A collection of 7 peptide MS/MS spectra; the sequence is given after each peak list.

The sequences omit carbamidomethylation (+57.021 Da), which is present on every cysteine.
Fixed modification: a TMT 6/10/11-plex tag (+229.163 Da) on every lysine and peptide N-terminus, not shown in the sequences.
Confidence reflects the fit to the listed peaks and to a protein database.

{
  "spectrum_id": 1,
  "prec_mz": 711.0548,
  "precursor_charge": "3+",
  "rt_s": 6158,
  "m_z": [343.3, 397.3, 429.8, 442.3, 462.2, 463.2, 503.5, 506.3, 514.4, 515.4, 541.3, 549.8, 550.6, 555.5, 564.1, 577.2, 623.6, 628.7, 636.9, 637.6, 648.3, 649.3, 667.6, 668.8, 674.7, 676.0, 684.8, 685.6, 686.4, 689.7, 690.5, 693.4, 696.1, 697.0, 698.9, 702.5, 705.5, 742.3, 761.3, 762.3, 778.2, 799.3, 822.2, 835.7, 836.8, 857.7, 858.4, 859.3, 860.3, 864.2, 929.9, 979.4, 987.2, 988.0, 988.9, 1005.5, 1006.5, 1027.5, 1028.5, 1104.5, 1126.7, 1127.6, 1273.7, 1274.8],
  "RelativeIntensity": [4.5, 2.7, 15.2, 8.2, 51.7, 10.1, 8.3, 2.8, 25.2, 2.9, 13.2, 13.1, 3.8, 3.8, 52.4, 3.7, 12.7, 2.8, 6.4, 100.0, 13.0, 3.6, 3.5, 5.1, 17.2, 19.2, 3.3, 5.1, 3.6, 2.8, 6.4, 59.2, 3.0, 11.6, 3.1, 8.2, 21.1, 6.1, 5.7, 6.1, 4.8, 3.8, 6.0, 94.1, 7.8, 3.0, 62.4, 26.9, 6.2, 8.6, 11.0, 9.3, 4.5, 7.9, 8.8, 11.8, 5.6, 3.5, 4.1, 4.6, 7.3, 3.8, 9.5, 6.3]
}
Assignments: 462.2 = y4, 577.2 = y5 +D, 648.3 = y6 +A, 858.4 = y8 +PL, 429.8 = y8 2+, 1005.5 = y9 +F, 503.5 = y9 2+, 1104.5 = y10 +V, 1027.5 = b7, 514.4 = b7 2+, 1126.7 = b8 +V, 564.1 = b8 2+, 1273.7 = b9 +F, 637.6 = b9 2+, 742.3 = b11 2+ +PL, 835.7 = b13 2+ +AD, 864.2 = b14 2+ +G, 929.9 = b15 2+ +M, 979.4 = b16 2+ +V, 463.2 = y4 13C, 649.3 = y6 13C, 859.3 = y8 13C, 1006.5 = y9 13C, 1127.6 = b8 13C, 1274.8 = b9 13C
Likeliest peptide: ERPTSLNVFPLADGMVR (prob. 99%)
Precursor error: -1.5 ppm; Bonds covered: 9 of 16; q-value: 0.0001; Protein match: C-Jun-amino-terminal kinase-interacting protein 3 (Mapk8ip3, Q9ESN9)

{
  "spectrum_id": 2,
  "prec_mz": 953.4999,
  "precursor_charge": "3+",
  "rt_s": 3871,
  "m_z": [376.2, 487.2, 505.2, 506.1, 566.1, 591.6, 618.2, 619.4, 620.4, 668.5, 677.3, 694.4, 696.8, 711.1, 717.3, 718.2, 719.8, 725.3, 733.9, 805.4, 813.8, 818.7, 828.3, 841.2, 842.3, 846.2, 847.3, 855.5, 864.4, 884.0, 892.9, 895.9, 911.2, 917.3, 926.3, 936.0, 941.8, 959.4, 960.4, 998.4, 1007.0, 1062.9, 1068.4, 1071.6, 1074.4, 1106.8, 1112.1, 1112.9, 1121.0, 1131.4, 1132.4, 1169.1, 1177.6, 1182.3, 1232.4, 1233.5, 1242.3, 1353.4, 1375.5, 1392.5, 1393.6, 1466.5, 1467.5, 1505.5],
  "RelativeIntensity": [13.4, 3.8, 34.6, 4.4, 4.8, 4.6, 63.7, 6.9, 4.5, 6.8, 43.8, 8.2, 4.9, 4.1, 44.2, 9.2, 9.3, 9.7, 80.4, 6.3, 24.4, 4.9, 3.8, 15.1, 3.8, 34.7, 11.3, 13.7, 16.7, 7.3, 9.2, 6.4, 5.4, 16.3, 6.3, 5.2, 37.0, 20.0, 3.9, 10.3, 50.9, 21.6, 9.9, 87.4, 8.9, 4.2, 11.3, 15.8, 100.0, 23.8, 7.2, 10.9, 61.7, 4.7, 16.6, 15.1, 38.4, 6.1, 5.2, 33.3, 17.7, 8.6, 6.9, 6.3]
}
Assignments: 376.2 = y1 +K, 505.2 = y2 +E, 618.2 = y3 +I, 717.3 = y4 +V, 846.2 = y5 +E, 959.4 = y6 +L, 1074.4 = y7 +D, 1131.4 = y8 +G, 1232.4 = y9 +T, 1392.5 = y10 +C, 696.8 = y10 2+, 1505.5 = y11 +I, 895.9 = y14 2+ +NGN, 566.1 = b3 +AHQ, 841.2 = b5 +QF, 1068.4 = b7 +IN, 1182.3 = b8 +N, 591.6 = b8 2+, 1353.4 = b10 +GN, 677.3 = b10 2+, 1466.5 = b11 +I, 733.9 = b11 2+, 813.8 = b12 2+ +C, 864.4 = b13 2+ +T, 892.9 = b14 2+ +G, 1007.0 = b16 2+ +DL, 1071.6 = b17 2+ +E, 1121.0 = b18 2+ +V, 1177.6 = b19 2+ +I, 1242.3 = b20 2+ +E, 487.2 = y2-H2O, 828.3 = y5-H2O, 1375.5 = y10-NH3, 855.5 = b13-H2O 2+, 926.3 = a6, 725.3 = b11-NH3 2+ or b11-H2O 2+, 998.4 = b16-NH3 2+ or b16-H2O 2+, 1062.9 = b17-NH3 2+ or b17-H2O 2+, 506.1 = y2 13C, 619.4 = y3 13C, 718.2 = y4 13C, 842.3 = b5 13C, 847.3 = y5 13C, 960.4 = y6 13C, 1132.4 = y8 13C, 1233.5 = y9 13C, 1393.6 = y10 13C, 1467.5 = b11 13C
Likeliest peptide: AHQQFINNGNICTGDLEVIEK (prob. 99%)
Precursor error: -0.7 ppm; Bonds covered: 15 of 20; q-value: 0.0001; Protein match: Phospholipid phosphatase-related protein type 1 (Plppr1, Q8BFZ2)

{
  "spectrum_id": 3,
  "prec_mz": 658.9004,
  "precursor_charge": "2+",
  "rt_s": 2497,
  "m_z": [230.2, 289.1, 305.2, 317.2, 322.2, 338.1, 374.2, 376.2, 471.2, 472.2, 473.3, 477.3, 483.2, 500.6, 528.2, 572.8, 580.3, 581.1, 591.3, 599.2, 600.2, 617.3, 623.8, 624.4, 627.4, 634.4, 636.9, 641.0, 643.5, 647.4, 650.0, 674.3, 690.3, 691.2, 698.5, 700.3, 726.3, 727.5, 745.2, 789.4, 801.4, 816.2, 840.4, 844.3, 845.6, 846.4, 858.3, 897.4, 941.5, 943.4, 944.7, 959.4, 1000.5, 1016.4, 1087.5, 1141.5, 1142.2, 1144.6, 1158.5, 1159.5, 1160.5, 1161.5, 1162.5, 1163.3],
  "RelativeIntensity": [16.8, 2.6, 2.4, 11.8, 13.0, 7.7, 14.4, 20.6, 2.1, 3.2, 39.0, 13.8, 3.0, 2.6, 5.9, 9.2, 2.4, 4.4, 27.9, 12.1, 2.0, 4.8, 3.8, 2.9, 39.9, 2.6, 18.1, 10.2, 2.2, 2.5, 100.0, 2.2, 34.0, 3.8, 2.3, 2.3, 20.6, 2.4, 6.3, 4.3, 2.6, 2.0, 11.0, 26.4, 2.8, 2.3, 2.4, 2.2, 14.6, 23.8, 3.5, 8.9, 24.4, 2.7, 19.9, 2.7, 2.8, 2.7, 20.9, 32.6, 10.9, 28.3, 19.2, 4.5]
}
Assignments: 376.2 = y1 +K, 473.3 = y2 +P, 643.5 = y4 +AV, 801.4 = y6 +TG, 959.4 = y8 +SA, 1016.4 = y9 +G, 617.3 = b5, 674.3 = b6 +G, 745.2 = b7 +A, 844.3 = b8 +V, 941.5 = b9 +P, 599.2 = b5-H2O, 650.0 = precursor-H2O 2+, 600.2 = b5-H2O 13C
Likeliest peptide: AGSATGAVPK (prob. 98%)
Precursor error: -0.2 ppm; Bonds covered: 8 of 9; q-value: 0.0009; Protein match: Armadillo repeat-containing X-linked protein 2 (Armcx2, Q6A058)

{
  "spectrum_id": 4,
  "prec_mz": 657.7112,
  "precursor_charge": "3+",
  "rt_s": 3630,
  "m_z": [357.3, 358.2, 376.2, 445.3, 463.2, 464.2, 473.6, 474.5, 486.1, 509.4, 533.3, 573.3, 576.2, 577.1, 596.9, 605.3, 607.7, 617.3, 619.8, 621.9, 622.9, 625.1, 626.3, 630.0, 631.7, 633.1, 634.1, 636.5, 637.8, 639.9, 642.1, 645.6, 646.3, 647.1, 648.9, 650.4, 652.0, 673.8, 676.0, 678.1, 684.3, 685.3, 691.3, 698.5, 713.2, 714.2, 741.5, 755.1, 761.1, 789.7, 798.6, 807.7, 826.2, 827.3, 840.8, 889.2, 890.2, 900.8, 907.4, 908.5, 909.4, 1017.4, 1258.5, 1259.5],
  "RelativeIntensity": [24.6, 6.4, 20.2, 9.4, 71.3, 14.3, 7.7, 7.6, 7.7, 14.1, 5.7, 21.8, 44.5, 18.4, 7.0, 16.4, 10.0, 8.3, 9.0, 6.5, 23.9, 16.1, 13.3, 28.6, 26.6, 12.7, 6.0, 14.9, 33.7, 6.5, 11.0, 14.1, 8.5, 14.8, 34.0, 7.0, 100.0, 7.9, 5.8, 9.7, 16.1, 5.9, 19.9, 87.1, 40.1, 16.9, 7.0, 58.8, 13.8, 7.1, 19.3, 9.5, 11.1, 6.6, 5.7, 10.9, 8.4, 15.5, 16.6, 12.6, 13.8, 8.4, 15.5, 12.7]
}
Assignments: 376.2 = y1 +K, 463.2 = y2 +S, 576.2 = y3 +L, 713.2 = y4 +H, 357.3 = y4 2+, 826.2 = y5 +L, 807.7 = y11 2+, 486.1 = b2 +QQ, 633.1 = b3 +F, 761.1 = b4 +Q, 889.2 = b5 +Q, 1017.4 = b6 +Q, 509.4 = b6 2+, 573.3 = b7 2+ +Q, 1258.5 = b8 +L, 630.0 = b8 2+, 698.5 = b9 2+ +H, 755.1 = b10 2+ +L, 605.3 = a3, 464.2 = y2 13C, 577.1 = y3 13C, 634.1 = b3 13C, 714.2 = y4 13C, 827.3 = y5 13C, 1259.5 = b8 13C
Likeliest peptide: QQFQQQQLHLSK (prob. 99%)
Precursor error: +0.7 ppm; Bonds covered: 11 of 11; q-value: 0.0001; Protein match: Histone deacetylase 4 (Hdac4, Q6NZM9)

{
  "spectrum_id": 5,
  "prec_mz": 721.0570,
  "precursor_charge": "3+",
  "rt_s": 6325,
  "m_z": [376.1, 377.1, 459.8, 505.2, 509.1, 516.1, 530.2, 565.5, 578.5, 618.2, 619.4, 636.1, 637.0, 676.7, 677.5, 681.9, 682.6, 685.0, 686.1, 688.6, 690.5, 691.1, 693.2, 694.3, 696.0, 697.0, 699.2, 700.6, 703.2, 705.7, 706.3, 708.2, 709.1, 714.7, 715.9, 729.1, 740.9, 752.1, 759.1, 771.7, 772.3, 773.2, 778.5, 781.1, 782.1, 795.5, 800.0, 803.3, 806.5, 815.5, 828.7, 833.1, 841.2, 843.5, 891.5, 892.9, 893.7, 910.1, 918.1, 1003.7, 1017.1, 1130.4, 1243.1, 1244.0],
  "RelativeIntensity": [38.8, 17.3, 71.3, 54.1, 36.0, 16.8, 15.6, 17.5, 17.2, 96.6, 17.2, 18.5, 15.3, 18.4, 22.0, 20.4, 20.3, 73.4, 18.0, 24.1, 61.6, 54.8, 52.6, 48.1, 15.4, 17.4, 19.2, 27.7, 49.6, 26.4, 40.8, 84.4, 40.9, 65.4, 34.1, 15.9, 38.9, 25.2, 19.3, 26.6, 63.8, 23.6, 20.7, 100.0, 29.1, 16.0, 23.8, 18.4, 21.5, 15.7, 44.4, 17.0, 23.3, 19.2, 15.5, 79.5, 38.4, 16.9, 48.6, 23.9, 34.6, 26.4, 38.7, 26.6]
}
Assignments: 376.1 = y1 +K, 505.2 = y2 +E, 618.2 = y3 +L, 781.1 = y4 +Y, 918.1 = y5 +H, 516.1 = y6 2+ +L, 530.2 = b3 +DNA, 759.1 = b5 +TQ, 1017.1 = b7 +EE, 509.1 = b7 2+, 1130.4 = b8 +I, 565.5 = b8 2+, 690.5 = b10 2+ +LH, 772.3 = b11 2+ +Y, 828.7 = b12 2+ +L, 619.4 = y3 13C, 782.1 = y4 13C
Likeliest peptide: DNATQEEILHYLEK (prob. 99%)
Precursor error: +1.1 ppm; Bonds covered: 9 of 13; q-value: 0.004; Protein match: Prosaposin (Psap, Q61207)

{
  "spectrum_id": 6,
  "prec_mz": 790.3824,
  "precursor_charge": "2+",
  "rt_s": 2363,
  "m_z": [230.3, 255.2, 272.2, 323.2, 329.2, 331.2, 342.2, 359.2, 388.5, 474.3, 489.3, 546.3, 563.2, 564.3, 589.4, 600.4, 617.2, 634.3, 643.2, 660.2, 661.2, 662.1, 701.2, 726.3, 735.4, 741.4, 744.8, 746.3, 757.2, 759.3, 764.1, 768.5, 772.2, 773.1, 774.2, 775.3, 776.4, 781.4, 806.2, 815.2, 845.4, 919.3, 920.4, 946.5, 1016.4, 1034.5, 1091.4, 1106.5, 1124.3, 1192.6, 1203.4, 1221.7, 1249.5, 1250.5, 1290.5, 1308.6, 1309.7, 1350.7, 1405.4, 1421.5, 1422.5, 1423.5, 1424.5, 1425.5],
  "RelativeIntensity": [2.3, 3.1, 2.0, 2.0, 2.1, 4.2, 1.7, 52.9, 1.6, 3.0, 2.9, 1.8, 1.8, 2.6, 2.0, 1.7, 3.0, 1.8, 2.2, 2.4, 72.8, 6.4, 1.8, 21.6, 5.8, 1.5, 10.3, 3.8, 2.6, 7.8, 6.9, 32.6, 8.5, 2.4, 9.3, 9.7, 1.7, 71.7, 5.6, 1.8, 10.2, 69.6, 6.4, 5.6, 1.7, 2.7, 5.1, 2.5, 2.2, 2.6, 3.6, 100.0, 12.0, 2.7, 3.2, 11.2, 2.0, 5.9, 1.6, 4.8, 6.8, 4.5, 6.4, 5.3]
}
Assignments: 272.2 = y2 +PR, 359.2 = y3 +S, 474.3 = y4 +D, 634.3 = y5 +C, 735.4 = y6 +T, 806.2 = y7 +A, 919.3 = y8 +I, 1034.5 = y9 +D, 1091.4 = y10 +G, 1192.6 = y11 +T, 1249.5 = y12 +G, 331.2 = b1 +T, 489.3 = b3 +GT, 661.2 = b5 +GD, 774.2 = b6 +I, 845.4 = b7 +A, 946.5 = b8 +T, 1106.5 = b9 +C, 1221.7 = b10 +D, 1308.6 = b11 +S, 255.2 = y2-NH3, 617.2 = y5-NH3, 643.2 = b5-H2O, 1203.4 = b10-H2O, 1290.5 = b11-H2O, 746.3 = a6, 781.4 = precursor-H2O 2+, 662.1 = b5 13C, 920.4 = y8 13C, 1250.5 = y12 13C, 1309.7 = b11 13C
Likeliest peptide: TGTGDIATCDSPR (prob. 99%)
Precursor error: -0.5 ppm; Bonds covered: 11 of 12; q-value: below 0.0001; Protein match: Rho guanine nucleotide exchange factor 12 (Arhgef12, Q8R4H2)

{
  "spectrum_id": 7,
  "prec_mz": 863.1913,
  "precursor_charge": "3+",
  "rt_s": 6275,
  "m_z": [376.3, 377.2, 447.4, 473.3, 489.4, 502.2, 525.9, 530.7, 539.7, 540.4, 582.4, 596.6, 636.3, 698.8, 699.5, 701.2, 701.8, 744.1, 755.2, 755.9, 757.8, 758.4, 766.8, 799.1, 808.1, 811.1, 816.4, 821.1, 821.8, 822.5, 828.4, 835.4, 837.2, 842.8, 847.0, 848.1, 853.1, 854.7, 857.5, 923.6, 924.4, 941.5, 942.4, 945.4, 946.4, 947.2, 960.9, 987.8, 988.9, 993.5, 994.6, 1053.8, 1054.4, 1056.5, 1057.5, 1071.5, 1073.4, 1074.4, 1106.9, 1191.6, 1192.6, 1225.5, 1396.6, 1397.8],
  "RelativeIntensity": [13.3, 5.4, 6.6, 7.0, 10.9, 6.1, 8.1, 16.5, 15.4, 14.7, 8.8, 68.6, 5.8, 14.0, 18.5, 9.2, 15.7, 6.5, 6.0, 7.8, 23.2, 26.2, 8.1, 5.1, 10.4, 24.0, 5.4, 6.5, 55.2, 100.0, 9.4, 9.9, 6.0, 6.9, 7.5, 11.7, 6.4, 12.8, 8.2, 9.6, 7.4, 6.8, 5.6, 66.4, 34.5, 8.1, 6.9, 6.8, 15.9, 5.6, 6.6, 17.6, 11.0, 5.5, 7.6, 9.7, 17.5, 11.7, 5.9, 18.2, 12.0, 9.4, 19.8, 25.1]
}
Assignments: 376.3 = y1 +K, 447.4 = y2 +A, 848.1 = y6, 945.4 = y7 +P, 473.3 = y7 2+, 1073.4 = y8 +Q, 1396.6 = y11 +PLL, 698.8 = y11 2+, 854.7 = b6, 941.5 = b7 +S, 539.7 = b8 2+ +H, 1191.6 = b9 +L, 596.6 = b9 2+, 701.8 = b11 2+ +PL, 758.4 = b12 2+ +L, 821.8 = b13 2+ +Q, 1056.5 = y8-NH3, 1071.5 = b18 2+ or y18-H2O 2+, 946.4 = y7 13C, 1074.4 = y8 13C, 1192.6 = b9 13C
Likeliest peptide: VVSLLLSHLPLLQPGNTEAK (prob. 99%)
Precursor error: +0.2 ppm; Bonds covered: 10 of 19; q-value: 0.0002; Protein match: Protein Smaug homolog 2 (Samd4b, Q80XS6)

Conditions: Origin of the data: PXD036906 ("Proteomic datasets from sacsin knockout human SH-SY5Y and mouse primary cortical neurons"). The analysed material came from Mus musculus. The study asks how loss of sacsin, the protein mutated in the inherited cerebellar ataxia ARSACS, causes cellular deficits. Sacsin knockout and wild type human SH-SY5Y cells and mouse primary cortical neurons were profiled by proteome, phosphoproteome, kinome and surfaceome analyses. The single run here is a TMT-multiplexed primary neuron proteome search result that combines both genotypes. Proteins were subjected to digestion with trypsin. Note that fragmentation was by CID. MS2 resolution: low (0.5 m/z tolerance).